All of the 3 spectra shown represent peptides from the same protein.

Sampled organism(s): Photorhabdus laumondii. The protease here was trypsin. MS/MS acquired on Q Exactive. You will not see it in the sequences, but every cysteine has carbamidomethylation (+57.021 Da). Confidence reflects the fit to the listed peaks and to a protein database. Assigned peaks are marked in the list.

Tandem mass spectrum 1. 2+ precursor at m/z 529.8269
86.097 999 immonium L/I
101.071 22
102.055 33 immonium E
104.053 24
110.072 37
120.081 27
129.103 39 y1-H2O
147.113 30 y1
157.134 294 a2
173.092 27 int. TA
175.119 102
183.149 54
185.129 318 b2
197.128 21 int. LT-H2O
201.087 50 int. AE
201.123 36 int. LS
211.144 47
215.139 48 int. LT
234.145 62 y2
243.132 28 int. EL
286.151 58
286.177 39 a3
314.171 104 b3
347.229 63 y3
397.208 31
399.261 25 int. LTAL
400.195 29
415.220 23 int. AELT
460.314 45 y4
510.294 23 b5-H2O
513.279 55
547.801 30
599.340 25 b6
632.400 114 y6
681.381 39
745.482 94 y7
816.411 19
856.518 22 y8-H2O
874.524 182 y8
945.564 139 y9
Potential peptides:
1. IAELTALLSK | 0.99

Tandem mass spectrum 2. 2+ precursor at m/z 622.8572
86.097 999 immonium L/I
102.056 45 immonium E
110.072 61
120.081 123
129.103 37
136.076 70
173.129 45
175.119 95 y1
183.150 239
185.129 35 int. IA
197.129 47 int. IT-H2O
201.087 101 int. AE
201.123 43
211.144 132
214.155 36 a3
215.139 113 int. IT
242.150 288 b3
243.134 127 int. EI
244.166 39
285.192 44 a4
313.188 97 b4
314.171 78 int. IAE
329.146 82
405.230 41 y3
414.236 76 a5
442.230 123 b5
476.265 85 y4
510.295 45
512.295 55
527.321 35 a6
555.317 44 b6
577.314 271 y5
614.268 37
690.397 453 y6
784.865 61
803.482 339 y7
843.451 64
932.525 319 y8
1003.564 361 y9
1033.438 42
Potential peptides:
1. AGIAEIITAMVR | 0.99

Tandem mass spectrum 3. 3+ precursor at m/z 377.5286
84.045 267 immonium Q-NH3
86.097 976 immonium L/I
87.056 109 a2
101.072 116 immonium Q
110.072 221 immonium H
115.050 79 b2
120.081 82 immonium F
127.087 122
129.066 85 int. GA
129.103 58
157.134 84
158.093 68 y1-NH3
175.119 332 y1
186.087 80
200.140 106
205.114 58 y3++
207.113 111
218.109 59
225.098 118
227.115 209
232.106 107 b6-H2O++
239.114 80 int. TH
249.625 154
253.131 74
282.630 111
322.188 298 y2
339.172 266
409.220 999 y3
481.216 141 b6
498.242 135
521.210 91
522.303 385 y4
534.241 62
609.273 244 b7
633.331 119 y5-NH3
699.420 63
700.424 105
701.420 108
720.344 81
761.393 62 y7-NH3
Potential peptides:
1. GGTHGAQLSFR | 0.99

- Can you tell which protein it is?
  Peptidase T (pepT, A0A6L9JLH5).

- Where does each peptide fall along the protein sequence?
  AGIAEIITAMVR (143-154), GGTHGAQLSFR (354-364), IAELTALLSK (400-409).

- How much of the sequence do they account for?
  33 of 421 residues covered (8%).